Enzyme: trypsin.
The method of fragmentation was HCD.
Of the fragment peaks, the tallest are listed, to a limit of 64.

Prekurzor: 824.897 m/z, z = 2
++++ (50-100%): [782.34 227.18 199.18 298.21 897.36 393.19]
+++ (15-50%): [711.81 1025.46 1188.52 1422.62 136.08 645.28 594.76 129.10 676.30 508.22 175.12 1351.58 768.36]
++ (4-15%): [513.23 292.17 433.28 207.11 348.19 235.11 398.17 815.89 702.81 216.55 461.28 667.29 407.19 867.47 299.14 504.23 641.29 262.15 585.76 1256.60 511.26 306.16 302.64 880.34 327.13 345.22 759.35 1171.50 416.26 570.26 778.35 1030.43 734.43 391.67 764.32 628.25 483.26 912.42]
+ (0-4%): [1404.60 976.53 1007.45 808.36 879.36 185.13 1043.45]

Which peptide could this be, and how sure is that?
{"IIAYYKDHHDMSR": 0.99}

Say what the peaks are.
- 782.34: y6
- 227.18: b2
- 199.18: a2
- 298.21: b3
- 897.36: y7
- 393.19: y3
- 711.81: y11 2+
- 1025.46: y8
- 1188.52: y9
- 1422.62: y11
- 136.08: immonium Y
- 645.28: y5
- 594.76: y9 2+
- 676.30: y10 2+
- 508.22: y4
- 175.12: y1
- 1351.58: y10
- 768.36: y12 2+
- 513.23: y8 2+
- 292.17: internal YK
- 433.28: a4
- 207.11: internal AY-CO
- 348.19: internal IAY
- 235.11: internal AY
- 398.17: internal AYY
- 815.89: precursor-H2O 2+
- 702.81: y11-H2O 2+
- 461.28: b4
- 667.29: y10-H2O 2+
- 407.19: internal YKD
- 867.47: b7
- 299.14: internal YY-CO
- 504.23: y8-H2O 2+
- 262.15: y2
- 585.76: y9-H2O 2+
- 1256.60: b10
- 511.26: internal IAYY
- 880.34: y7-NH3
- 327.13: internal YY
- 759.35: y12-H2O 2+
- 1171.50: y9-NH3
- 570.26: internal YYKD
- 734.43: b6-H2O
- 391.67: y6 2+
- 764.32: y6-H2O
- 628.25: y5-NH3
- 1404.60: y11-H2O
- 1007.45: y8-H2O
- 879.36: y7-H2O
- 185.13: internal IA

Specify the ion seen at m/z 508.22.
It is y4 at m/z 508.22: the last 4 residues (DMSR), charge 1+.